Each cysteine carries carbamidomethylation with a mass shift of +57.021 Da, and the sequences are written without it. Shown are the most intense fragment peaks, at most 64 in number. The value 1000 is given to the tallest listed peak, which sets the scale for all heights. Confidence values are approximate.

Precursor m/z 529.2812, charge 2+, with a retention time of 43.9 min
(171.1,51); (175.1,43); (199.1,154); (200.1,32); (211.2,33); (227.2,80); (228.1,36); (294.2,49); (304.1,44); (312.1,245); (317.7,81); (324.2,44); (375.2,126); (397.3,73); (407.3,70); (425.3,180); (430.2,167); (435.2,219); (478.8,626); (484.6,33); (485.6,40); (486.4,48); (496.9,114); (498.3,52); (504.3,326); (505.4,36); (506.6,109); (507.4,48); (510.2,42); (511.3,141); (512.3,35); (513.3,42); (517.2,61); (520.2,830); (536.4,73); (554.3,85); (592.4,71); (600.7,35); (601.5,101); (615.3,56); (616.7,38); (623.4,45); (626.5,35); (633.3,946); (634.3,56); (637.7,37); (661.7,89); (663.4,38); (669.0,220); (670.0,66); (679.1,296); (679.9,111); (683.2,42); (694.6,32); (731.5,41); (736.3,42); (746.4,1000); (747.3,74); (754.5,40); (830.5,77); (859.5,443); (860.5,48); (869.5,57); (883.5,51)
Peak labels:
  175.1 y1 +R
  304.1 y2 +E
  375.2 y3 +A
  504.3 y4 +E
  633.3 y5 +E
  746.4 y6 +L
  859.5 y7 +I
  430.2 y7^2+
  478.8 y8^2+ +P
  199.1 b2 +TP
  312.1 b3 +I
  425.3 b4 +L
  554.3 b5 +E
  754.5 b7 +EA
  883.5 b8 +E
  615.3 y5-H2O
  294.2 b3-H2O
  407.3 b4-H2O
  536.4 b5-H2O
  171.1 a2
  397.3 a4
  520.2 precursor-H2O^2+
  505.4 y4 iso1
  634.3 y5 iso1
  747.3 y6 iso1
  860.5 y7 iso1
Likeliest peptide: TPILEEAER 99%
Matched intensity: 68% | Bond coverage: 8 of 8 | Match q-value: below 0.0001 | Protein: Shikimate dehydrogenase (NADP(+)) (aroE, A6QHD8) | Residues: 216-224 | Precursor neutral mass: 1056.548 Da | Order not shown by the fragments: none

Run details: This one is from Staphylococcus aureus subsp. aureus str. Newman. Recorded for this sample: strain: Newman; material: cells; medium: chemically defined medium without methionine; treatment: methionine addition after methionine deprivation; dose: 10 mM methionine; time: 240 min after methionine addition; method: Orbitrap Elite, label-free. Proteolysis: trypsin. Precursors were fragmented using CID. The fragment scans are low resolution (about ±0.5 m/z).